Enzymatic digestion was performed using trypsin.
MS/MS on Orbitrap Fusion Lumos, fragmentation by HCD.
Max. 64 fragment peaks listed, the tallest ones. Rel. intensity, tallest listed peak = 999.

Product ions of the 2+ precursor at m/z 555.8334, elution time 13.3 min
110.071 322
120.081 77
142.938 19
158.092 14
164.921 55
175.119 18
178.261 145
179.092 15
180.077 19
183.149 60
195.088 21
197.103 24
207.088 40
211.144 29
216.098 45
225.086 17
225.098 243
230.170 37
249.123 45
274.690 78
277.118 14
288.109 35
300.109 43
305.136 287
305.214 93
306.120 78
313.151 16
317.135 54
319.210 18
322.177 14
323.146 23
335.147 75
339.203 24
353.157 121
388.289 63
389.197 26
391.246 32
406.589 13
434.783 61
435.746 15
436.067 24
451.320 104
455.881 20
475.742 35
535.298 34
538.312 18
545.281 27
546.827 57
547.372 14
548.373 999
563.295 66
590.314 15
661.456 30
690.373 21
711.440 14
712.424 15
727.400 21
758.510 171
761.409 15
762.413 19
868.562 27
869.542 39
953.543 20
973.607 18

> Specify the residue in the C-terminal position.
Lysine [K].

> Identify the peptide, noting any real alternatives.
HSQPIPK[+304.2071] [confident]

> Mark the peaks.
110.071 imm. H; 183.149 internal PI-CO; 197.103 a_2; 207.088 b_2-H2O; 211.144 internal PI; 216.098 internal SQ; 225.098 b_2; 305.214 tag ion; 313.151 internal SQP; 335.147 b_3-H2O; 339.203 internal QPI; 353.157 b_3; 451.320 y_1; 535.298 a_5; 545.281 b_5-H2O; 546.827 precursor-H2O^2+; 548.373 y_2; 563.295 b_5; 661.456 y_3; 758.510 y_4; 869.542 y_5-NH3; 973.607 y_6